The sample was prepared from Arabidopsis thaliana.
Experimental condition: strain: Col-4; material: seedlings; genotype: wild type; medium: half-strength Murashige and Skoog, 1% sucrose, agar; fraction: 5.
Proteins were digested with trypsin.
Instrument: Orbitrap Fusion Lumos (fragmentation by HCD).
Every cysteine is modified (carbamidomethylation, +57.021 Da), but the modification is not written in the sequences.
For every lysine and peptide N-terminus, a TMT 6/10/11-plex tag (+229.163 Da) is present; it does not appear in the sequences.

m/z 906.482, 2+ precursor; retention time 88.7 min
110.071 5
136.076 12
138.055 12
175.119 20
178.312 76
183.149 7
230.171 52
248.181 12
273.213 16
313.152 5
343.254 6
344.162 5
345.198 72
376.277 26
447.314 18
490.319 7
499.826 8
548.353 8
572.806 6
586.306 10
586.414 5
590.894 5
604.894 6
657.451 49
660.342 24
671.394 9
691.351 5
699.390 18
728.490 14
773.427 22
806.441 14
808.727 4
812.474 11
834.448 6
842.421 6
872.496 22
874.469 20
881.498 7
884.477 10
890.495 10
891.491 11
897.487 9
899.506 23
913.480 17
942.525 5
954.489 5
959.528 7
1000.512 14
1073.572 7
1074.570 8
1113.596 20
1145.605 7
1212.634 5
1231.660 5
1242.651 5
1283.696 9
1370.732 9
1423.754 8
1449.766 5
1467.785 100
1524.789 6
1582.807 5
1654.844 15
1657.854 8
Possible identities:
1. DPSGILSPYTYTLR (0.90)
Molecular formula: C80[13C]4H131N18[15N]O25
Monoisotopic mass: 1810.9668 Da
Intensity explained: 44%
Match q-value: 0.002
From protein: Cinnamyl alcohol dehydrogenase 5 (CAD5, O49482)
Neutral mass: 1810.949 Da
Residues the ladder does not order: P8-T12
Labelled peaks:
m/z 1467.785: y13
m/z 345.198: b1
m/z 230.171: cleaved tag
m/z 899.506: b7
m/z 1113.596: y9
m/z 175.119: y1
m/z 699.390: b5
m/z 913.480: y7
m/z 1000.512: y8
m/z 136.076: Imm-Y
m/z 812.474: b6
m/z 586.306: b4
m/z 897.487: prec-H2O++
m/z 1370.732: y12
m/z 671.394: a5
m/z 1283.696: y11
m/z 881.498: b7-H2O
m/z 1524.789: b12
m/z 1242.651: b10-H2O
m/z 1449.766: y13-H2O